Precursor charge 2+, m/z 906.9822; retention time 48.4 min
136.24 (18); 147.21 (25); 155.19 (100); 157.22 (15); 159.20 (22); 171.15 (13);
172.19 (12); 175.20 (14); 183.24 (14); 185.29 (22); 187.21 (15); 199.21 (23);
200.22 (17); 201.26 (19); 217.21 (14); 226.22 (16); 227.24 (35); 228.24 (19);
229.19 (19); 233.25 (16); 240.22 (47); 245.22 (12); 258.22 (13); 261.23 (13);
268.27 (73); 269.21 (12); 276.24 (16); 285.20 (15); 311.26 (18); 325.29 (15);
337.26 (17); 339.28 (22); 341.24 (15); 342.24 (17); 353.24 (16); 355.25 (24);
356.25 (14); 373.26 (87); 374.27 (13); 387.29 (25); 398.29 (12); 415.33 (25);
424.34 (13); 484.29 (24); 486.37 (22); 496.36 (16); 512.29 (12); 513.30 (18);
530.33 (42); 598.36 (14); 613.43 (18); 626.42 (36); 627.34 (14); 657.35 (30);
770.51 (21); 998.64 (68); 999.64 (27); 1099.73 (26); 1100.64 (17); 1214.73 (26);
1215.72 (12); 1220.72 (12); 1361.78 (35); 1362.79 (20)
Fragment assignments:
147.21: y1
276.24: y2
373.26: y3
486.37: y4
657.35: y6
770.51: y7
998.64: y9
1099.73: y10
1214.73: y11
1361.78: y12
185.29: b2
339.28: b4
258.22: y2-H2O
355.25: y3-H2O
157.22: a2
311.26: a4
424.34: a5
374.27: y3 iso1
999.64: y9 iso1
1100.64: y10 iso1
1215.72: y11 iso1
1362.79: y12 iso1
Suggested sequence: IAPGIFDTPMLGNLPEK
Probability: 99%
Competing matches: n/a
Mods: none
Elemental formula: C83H133N19O24S
Calculated mass: 1811.9492 Da
Protein: 3-hydroxyacyl-CoA dehydrogenase type-2 (725274, A0A7M7G1R7)
Position in protein: 189-205
Organism: Apis mellifera
Measured neutral mass: 1811.950 Da

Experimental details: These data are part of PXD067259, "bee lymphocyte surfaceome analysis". Taxonomy: Apis mellifera. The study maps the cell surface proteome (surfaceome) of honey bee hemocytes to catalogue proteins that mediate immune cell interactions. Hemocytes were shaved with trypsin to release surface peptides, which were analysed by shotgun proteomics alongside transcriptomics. Sample details: material: hemocytes; extract: cell-surface tryptic shaving peptides. The peptides come from proteins digested with trypsin. Recorded with HCD fragmentation (instrument: Orbitrap Exploris 240). The fragment scans are low resolution (about ±0.5 m/z).